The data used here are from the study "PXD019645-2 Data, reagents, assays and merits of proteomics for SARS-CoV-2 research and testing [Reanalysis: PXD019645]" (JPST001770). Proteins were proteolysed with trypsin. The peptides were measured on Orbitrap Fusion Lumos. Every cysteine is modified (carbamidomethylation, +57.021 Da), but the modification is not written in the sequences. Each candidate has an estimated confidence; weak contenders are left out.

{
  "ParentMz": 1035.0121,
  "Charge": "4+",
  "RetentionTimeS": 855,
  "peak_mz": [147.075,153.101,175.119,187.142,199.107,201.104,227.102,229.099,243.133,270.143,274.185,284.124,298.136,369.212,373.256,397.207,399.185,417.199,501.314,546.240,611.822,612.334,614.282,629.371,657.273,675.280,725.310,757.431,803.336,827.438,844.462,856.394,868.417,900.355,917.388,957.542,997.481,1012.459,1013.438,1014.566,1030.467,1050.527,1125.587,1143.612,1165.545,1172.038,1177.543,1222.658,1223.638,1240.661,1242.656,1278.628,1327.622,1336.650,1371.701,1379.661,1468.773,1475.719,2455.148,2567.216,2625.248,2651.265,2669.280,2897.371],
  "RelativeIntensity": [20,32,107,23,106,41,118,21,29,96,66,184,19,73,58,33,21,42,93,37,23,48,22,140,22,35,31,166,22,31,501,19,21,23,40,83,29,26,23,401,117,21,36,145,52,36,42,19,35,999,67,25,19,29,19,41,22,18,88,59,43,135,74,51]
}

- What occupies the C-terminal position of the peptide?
  It is arginine (R).

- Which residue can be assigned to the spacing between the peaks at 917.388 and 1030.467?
  Here the gap is 113.079, a match for leucine or isoleucine (L/I) with its residue mass of 113.084.

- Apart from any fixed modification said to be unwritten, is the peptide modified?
  Negative.

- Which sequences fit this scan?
  SSLEEEQNLFIDVDCKHPEAILTPMPEGLSQQQVVR - near certain, 99%

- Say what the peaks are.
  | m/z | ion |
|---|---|
| 1240.661 | y_11 |
| 844.462 | y_7 |
| 1014.566 | y_9 |
| 284.124 | internal PEG |
| 757.431 | y_6 |
| 1143.612 | y_10 |
| 629.371 | y_5 |
| 2651.265 | b_23-H2O |
| 227.102 | internal PE |
| 1030.467 | b_9 |
| 175.119 | y_1 |
| 199.107 | internal TP |
| 270.143 | b_3-H2O |
| 501.314 | y_4 |
| 2455.148 | b_21 |
| 957.542 | y_8 |
| 2669.280 | b_23 |
| 274.185 | y_2 |
| 373.256 | y_3 |
| 2897.371 | b_25 |
| 1177.543 | b_10 |
| 417.199 | b_4 |
| 201.104 | internal PM-CO |
| 917.388 | b_8 |
| 546.240 | b_5 |
| 1125.587 | y_10-H2O |
| 675.280 | b_6 |
| 1223.638 | y_11-NH3 |
| 397.207 | internal PEGL |
| 827.438 | y_7-NH3 |
| 243.133 | internal LE |
| 1012.459 | b_9-H2O |
| 611.822 | y_11-H2O++ |
| 1013.438 | b_9-NH3 |
| 900.355 | b_8-NH3 |
| 1468.773 | y_13 |
| 657.273 | b_6-H2O |
| 803.336 | b_7 |
| 399.185 | b_4-H2O |
| 229.099 | internal PM |
| 147.075 | a_2 |
| 1222.658 | y_11-H2O |
| 1371.701 | y_12 |